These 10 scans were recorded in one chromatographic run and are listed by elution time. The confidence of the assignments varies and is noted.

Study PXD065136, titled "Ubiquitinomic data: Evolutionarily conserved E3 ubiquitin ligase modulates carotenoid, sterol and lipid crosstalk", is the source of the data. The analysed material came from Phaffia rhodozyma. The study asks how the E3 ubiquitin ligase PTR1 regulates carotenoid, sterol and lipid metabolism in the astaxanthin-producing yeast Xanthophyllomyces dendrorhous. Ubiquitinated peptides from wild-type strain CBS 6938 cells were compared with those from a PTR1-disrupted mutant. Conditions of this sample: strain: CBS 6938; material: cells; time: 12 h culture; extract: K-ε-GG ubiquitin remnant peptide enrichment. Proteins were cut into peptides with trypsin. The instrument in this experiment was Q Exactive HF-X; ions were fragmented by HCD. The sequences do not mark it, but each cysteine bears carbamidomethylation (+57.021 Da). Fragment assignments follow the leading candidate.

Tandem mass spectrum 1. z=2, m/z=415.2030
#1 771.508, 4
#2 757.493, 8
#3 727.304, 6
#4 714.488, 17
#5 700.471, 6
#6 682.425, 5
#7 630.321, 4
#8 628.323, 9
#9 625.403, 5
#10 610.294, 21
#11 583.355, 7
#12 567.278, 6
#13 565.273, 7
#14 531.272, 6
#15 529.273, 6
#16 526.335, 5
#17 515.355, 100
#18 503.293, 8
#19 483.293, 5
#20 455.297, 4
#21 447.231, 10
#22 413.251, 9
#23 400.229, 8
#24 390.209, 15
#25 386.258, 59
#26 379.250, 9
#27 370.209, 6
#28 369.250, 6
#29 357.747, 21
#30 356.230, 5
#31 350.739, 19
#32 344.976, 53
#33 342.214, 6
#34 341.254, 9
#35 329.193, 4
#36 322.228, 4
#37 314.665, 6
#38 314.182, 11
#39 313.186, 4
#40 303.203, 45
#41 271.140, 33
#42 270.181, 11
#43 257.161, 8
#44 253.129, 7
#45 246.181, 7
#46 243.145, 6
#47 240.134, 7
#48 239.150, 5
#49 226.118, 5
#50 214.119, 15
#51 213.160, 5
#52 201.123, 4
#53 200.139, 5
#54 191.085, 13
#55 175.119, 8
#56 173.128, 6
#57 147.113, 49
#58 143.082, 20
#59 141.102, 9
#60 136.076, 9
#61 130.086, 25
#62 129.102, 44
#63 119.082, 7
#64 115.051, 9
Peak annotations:
y1+ +R 175.119
y3+ +PG 329.193
y4+ +A 400.229
y5+ +M 531.272
y6+ +P 628.323
y6++ 314.665
a3+ 271.140
Putative IDs:
* SNPMAPGR, 90%

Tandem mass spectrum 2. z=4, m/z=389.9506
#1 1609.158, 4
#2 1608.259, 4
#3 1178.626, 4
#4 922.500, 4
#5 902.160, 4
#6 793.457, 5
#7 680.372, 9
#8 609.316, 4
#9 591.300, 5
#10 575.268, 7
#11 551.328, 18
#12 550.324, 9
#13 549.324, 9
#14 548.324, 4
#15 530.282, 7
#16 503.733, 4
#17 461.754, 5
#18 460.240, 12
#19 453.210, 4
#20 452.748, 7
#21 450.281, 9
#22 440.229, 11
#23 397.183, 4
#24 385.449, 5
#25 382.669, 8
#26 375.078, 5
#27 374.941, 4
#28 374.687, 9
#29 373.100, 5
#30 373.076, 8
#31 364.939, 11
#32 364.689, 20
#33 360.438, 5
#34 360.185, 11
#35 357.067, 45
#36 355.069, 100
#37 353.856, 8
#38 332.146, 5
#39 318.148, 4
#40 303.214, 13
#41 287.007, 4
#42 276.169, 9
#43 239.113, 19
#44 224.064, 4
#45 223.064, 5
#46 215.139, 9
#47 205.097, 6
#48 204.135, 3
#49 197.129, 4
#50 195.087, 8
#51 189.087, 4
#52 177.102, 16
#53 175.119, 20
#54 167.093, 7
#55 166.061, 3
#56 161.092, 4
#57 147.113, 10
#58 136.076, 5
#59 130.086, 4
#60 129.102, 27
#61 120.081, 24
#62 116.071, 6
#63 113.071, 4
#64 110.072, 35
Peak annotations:
y1+ +R 175.119
y2+ +K 303.214
y3+ +F 450.281
y4+ +T 551.328
y4++ 276.169
y5+ +E 680.372
y6+ +I 793.457
y7+ +E 922.500
y7++ 461.754
y8++ +H 530.282
y8+++ 353.856
y10++ +SA 609.316
y11+++ +T 440.229
y12++++ +H 364.689
b2+ +TH 239.113
b6++ 318.148
b7++ +E 382.669
b9++ +IE 503.733
y7-H2O++ 452.748
b4-H2O++ 205.097
parent-H2O++++ 385.449
int. HTSA 397.183
imm H 110.072
imm F 120.081
y12++++ 13C 364.939
Putative IDs:
* THTSAHEIETFKR, 99%

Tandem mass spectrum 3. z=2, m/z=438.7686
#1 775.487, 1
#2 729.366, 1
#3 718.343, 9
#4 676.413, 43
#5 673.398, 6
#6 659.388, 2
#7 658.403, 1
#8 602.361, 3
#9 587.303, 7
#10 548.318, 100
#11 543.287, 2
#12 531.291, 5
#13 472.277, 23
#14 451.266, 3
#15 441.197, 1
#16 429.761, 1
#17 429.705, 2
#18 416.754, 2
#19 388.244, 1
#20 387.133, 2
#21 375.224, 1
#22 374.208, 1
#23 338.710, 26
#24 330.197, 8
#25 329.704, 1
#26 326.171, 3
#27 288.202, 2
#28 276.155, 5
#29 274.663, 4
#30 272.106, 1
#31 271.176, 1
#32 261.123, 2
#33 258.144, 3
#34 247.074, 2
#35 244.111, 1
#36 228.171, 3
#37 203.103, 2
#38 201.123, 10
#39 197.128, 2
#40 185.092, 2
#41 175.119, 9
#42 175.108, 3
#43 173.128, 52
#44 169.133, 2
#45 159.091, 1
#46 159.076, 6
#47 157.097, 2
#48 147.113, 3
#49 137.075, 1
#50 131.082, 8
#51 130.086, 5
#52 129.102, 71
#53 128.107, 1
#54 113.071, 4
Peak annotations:
y1+ +R 175.119
y2+ +L 288.202
y3+ +Y 451.266
y4+ +P 548.318
y4++ 274.663
y5+ +K 676.413
y5++ 338.710
y6+ +V 775.487
y6++ 388.244
b2+ +TV 201.123
y2-NH3+ 271.176
y4-NH3+ 531.291
y5-NH3+ 659.388
y5-NH3++ 330.197
a2+ 173.128
parent-H2O++ 429.761
int. VK 228.171
int. PY 261.123
int. PYL 374.208
Putative IDs:
* TVKPYLR, 99%

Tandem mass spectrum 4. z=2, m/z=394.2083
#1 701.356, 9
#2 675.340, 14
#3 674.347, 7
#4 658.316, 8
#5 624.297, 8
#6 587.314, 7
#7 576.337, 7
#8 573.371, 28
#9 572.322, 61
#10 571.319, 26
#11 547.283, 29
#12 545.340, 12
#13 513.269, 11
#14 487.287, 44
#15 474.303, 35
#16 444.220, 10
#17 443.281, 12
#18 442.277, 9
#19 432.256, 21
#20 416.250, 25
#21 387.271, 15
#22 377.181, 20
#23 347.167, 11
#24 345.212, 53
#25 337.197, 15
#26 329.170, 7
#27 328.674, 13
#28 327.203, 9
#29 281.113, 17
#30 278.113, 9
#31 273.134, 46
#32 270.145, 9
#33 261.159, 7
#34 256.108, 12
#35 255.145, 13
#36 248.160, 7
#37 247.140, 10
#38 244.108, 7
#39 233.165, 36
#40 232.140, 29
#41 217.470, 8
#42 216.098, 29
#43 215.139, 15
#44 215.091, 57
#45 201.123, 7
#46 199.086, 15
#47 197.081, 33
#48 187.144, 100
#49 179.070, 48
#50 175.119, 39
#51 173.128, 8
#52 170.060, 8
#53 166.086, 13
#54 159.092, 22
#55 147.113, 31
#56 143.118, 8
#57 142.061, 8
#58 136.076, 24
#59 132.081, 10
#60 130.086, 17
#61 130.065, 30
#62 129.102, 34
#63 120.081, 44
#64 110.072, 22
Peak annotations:
y1+ +K 147.113
y2+ +T 248.160
y3+ +P 345.212
y4+ +A 416.250
y5+ +A 487.287
y1-H2O+ 129.102
y1-NH3+ 130.086
y3-H2O+ 327.203
y6-NH3++ 328.674
a2+ 273.134
imm W 159.092
Putative IDs:
* NWAAPTK, 99%

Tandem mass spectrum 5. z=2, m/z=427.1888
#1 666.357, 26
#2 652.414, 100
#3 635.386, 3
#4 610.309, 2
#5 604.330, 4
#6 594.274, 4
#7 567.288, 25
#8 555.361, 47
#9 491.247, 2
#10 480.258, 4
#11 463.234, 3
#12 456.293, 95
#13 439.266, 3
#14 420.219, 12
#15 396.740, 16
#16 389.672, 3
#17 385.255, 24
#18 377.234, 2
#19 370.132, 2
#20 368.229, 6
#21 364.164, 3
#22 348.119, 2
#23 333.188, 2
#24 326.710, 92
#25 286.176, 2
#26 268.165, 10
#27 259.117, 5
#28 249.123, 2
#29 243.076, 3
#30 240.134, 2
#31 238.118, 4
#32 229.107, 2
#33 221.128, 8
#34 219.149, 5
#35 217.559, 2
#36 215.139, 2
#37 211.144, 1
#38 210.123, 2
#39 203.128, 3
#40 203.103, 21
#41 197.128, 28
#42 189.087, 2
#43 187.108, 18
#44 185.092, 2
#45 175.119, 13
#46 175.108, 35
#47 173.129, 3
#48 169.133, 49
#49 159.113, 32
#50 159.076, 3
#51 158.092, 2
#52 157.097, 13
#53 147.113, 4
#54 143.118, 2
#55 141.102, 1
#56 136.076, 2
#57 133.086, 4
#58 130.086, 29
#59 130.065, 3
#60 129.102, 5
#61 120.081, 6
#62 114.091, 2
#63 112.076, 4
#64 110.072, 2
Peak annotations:
y1+ +K 147.113
y3+ +CG 364.164
y4+ +V 463.234
y1-H2O+ 129.102
y1-NH3+ 130.086
y2-NH3+ 187.108
Putative IDs:
* GWM(+15.99)VCGK, 65%
* GW(+15.99)MVCGK, 25%
Positional isomers that this scan does not fully resolve.
Further peaks fit a co-eluting peptide: SVVFSGTR (2+), giving y1+ 175.119, b3+ 286.176, y3+ 333.188, y4+ 420.219, y5+ 567.288, y6+ 666.357

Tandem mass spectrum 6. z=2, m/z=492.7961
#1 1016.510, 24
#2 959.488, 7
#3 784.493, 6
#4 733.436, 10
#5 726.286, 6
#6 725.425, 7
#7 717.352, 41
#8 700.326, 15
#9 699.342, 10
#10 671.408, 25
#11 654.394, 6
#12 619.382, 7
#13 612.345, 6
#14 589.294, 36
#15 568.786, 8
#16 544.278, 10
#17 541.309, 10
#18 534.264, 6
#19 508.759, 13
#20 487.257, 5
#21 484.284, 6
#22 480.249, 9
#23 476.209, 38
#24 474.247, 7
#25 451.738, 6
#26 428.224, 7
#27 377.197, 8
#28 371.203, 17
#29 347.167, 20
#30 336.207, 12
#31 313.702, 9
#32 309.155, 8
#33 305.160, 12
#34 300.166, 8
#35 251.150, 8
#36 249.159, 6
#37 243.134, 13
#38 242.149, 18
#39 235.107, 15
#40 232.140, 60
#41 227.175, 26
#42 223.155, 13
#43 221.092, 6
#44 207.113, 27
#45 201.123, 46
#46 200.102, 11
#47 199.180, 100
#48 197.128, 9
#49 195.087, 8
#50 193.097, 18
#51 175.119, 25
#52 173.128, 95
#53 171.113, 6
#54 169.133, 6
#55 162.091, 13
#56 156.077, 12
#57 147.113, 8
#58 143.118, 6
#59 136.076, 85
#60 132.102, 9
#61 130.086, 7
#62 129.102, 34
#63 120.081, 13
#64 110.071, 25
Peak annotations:
y1+ +L 132.102
b2+ +LG 171.113
b4+ +K(+114.04)Q 541.309
b5+ +I 654.394
b6+ +A 725.425
y2-H2O+ 242.149
y2-NH3+ 243.134
a2+ 143.118
parent-NH3++ 484.284
Putative IDs:
* LGK(+114.04)QIAQL, 90%

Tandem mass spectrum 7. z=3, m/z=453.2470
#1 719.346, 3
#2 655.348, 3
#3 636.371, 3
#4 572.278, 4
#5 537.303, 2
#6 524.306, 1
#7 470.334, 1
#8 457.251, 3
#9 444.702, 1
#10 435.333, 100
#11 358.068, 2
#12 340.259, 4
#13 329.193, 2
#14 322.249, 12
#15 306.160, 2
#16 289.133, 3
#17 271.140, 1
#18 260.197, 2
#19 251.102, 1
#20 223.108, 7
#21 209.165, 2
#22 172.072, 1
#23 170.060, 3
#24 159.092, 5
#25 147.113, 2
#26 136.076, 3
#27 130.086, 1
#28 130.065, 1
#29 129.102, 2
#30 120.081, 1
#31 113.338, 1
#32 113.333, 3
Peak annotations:
y1+ +K 147.113
y2+ +L 260.197
y4+ +PL 470.334
b7++ 444.702
y1-H2O+ 129.102
y1-NH3+ 130.086
imm Y 136.076
imm W 159.092
Putative IDs:
* TGKDHWYPLLK, 90%

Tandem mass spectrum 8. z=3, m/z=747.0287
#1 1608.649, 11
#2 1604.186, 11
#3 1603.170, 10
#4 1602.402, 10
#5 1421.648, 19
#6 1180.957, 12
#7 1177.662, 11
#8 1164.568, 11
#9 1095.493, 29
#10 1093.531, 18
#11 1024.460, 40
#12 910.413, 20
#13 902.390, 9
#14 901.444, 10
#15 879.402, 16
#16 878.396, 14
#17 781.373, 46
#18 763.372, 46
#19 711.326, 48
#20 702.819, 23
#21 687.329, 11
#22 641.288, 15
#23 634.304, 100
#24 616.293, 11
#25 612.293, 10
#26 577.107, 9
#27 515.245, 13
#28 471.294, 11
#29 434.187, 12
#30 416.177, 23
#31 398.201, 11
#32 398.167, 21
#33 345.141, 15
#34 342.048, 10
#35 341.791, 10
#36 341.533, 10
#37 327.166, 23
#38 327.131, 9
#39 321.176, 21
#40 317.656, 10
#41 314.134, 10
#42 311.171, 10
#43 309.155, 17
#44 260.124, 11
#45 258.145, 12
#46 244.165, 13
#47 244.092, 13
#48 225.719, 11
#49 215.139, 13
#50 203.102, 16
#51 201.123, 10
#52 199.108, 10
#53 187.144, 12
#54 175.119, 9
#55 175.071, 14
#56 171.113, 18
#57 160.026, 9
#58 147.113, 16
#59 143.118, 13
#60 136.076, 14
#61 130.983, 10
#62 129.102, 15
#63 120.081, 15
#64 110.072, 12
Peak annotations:
y1+ +K 147.113
y3+ +SS 321.176
y6++ +PTD 317.656
y7+ +F 781.373
y8+ +E 910.413
y9+ +N 1024.460
y10+ +A 1095.493
y13+ +PTQ 1421.648
y13++ 711.326
b2+ +SS 175.071
b5+ +STA 434.187
b7+ +VT 634.304
y1-H2O+ 129.102
y5-H2O++ 260.124
y13-NH3++ 702.819
b3-H2O+ 244.092
b4-H2O+ 345.141
b5-H2O+ 416.177
b6-H2O+ 515.245
b7-H2O+ 616.293
int. AV-CO 143.118
int. AV 171.113
int. TL-CO 187.144
int. PT 199.108
int. VT 201.123
int. TL 215.139
int. PTQ-H2O 309.155
int. PTD 314.134
int. PTQ 327.166
int. APTQ 398.201
int. PTQANE 641.288
imm F 120.081
Putative IDs:
* SSSTAVTLAPTQANEFPTDSSK, 99%

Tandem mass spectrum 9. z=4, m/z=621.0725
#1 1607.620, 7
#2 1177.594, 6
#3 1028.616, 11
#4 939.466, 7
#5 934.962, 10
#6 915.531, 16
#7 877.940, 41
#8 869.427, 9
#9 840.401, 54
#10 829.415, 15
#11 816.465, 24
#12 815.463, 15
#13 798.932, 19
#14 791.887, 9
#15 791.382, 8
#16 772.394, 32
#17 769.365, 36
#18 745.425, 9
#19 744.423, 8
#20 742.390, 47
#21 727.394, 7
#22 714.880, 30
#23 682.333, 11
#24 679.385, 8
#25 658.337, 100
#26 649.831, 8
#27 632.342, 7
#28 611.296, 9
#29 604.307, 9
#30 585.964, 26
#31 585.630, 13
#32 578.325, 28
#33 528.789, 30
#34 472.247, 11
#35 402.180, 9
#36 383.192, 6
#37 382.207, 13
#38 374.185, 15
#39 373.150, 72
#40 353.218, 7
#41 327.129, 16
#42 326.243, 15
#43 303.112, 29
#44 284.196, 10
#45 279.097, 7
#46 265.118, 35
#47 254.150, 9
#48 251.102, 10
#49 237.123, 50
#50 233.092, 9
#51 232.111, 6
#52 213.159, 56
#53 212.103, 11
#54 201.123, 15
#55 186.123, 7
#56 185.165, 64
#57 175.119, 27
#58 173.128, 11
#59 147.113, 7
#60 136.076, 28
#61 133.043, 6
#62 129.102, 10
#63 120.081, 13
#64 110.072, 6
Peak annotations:
y1+ +R 175.119
y8++ 472.247
y9++ +I 528.789
y10++ +V 578.325
y11++ +C 658.337
y12++ +I 714.880
y13++ +D 772.394
y14++ +N 829.415
y15++ +P 877.940
y15+++ 585.630
y16++ +N 934.962
b2+ +VL 213.159
b3+ +A 284.196
b7+ 727.394
y11-NH3++ 649.831
y15-NH3++ 869.427
b4-H2O+ 353.218
a2+ 185.165
int. SI-CO 173.128
int. SI 201.123
int. NP 212.103
int. PND 327.129
imm H 110.072
imm C(cam) 133.043
imm Y 136.076
y15+++ 13C 585.964
Putative IDs:
* VLASIENPNDICVISARPYGHR, 99%
Further peaks fit a co-eluting peptide: MGNVASAMASFR (2+), giving b3+ 303.112, b4+ 402.180, y5+ 611.296, y6+ 682.333, y7+ 769.365, y8+ 840.401, y9+ 939.466

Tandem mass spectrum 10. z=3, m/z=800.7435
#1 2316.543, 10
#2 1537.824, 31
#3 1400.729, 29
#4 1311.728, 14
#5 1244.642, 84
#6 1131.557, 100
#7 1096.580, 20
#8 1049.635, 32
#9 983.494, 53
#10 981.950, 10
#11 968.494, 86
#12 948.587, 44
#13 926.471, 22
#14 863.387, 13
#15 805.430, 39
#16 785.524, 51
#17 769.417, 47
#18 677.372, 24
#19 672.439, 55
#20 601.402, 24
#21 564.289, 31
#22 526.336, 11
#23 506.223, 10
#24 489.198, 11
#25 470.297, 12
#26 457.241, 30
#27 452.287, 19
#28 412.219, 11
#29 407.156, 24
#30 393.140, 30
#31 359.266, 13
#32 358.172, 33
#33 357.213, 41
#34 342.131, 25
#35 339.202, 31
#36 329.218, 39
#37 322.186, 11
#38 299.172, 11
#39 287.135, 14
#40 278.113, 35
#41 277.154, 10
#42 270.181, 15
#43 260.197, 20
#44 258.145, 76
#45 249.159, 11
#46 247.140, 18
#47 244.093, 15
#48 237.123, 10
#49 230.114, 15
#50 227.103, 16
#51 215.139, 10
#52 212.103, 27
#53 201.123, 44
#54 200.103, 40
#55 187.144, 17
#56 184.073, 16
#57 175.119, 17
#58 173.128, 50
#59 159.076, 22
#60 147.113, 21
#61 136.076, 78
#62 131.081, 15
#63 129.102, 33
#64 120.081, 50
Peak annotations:
y1+ +K 147.113
y2+ +L 260.197
y3+ +V 359.266
y4+ +K(+114.04) 601.402
y5+ +A 672.439
y6+ +I 785.524
y7+ +Y 948.587
y8+ +T 1049.635
y10+ +DF 1311.728
y12+ +PE 1537.824
y12++ 769.417
b2+ +AS 159.076
b3+ +A 230.114
b4+ +Q 358.172
b5+ +V 457.241
b8+ +YNE 863.387
y1-H2O+ 129.102
b3-H2O+ 212.103
a2+ 131.081
int. SAQ 287.135
int. AQV 299.172
int. PED 342.131
int. YNE 407.156
int. PEDF 489.198
int. VYNE 506.223
int. IAK(+114.04)V 526.336
imm F 120.081
imm Y 136.076
Putative IDs:
* ASAQVYNEPEDFTYIAK(+114.04)VLK, 99%